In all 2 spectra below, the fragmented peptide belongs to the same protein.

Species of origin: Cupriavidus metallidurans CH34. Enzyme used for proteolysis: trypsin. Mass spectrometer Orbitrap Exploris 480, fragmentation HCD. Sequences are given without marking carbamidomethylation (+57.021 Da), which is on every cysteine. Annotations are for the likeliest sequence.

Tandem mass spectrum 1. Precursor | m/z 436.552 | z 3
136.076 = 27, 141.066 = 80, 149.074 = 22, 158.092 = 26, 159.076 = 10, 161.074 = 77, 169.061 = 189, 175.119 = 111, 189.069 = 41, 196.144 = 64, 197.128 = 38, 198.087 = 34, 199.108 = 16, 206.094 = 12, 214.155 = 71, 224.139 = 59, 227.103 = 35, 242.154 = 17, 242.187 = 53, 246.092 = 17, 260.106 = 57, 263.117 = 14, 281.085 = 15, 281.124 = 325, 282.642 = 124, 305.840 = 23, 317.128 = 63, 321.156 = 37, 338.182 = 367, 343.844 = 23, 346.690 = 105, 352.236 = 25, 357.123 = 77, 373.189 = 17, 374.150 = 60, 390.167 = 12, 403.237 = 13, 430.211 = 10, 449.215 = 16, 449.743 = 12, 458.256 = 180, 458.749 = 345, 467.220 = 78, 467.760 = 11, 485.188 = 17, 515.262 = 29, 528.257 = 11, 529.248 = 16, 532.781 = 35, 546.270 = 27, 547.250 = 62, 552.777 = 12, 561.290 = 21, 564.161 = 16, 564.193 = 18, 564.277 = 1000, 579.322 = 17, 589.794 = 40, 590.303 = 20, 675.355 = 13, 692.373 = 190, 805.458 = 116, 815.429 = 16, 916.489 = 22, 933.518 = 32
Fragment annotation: y1 175.119, y2 338.182, y3 467.220, y4 564.277, y4²⁺ 282.642, y5 692.373, y5²⁺ 346.690, y6 805.458, y6²⁺ 403.237, y7 933.518, y8²⁺ 532.781, y9²⁺ 561.290, y1-NH3 158.092, y2-NH3 321.156, y3-H2O 449.215, y4-H2O 546.270, y4-NH3 547.250, y7-NH3 916.489, y7-H2O²⁺ 458.256, y7-NH3²⁺ 458.749, y9-NH3²⁺ 552.777, b2-H2O 169.061, b4-H2O 357.123, a2 159.076, int GM-CO 161.074, int GM 189.069, int PE-CO 199.108, int PE 227.103, int LK 242.187, int GGM 246.092, int MQ 260.106, int GMQ 317.128, int MQL 373.189, int GGMQ 374.150, int PEY 390.167, int GMQL 430.211, imm. Y 136.076
ID: EGGMQLKPEYR
Est. probability: 99%
Alternatives: -

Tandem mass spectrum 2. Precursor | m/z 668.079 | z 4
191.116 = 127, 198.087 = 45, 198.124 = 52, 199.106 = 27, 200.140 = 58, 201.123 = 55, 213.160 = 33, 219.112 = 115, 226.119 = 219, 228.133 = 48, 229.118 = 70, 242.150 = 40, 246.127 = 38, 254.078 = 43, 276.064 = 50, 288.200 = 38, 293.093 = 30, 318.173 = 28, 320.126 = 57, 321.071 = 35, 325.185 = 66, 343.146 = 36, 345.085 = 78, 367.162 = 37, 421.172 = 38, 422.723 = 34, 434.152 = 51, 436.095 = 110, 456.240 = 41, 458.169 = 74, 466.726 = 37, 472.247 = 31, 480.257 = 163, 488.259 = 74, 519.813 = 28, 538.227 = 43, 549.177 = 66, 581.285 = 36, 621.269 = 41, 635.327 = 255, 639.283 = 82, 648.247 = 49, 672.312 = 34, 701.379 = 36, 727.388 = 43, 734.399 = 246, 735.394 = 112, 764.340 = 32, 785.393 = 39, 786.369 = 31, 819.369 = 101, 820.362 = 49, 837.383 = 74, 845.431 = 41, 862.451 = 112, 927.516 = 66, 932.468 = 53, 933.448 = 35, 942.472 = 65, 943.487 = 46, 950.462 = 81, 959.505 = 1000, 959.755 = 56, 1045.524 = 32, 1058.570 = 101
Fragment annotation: y4 488.259, y5 635.327, y5²⁺ 318.173, y6 734.399, y7 862.451, y8 959.505, y8²⁺ 480.257, y9 1058.570, b2 219.112, b5 538.227, b6 639.283, b8 837.383, b9 950.462, y7-NH3 845.431, y8-NH3 942.472, b6-H2O 621.269, b8-H2O 819.369, b9-H2O 932.468, b10-H2O 1045.524, a2 191.116, int PQ-CO 198.124, int TP 199.106, int QV-CO 200.140, int ID-CO 201.123, int LV 213.160, int PQ 226.119, int QV 228.133, int ID 229.118, int DC 276.064, int FGD 320.126, int CC 321.071, int VPQ 325.185, int FGDT 421.172, int CCL 434.152, int DCC 436.095, int IDCC 549.177
ID: FAFGDTPTLIDCCLVPQVFNAQR
Est. probability: 99%
Alternatives: -

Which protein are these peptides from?
Maleylacetoacetate isomerase (maiA, Q1LRR0).

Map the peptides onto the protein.
EGGMQLKPEYR (37-47), FAFGDTPTLIDCCLVPQVFNAQR (157-179).

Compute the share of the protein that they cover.
34 of 215 residues; coverage 16%.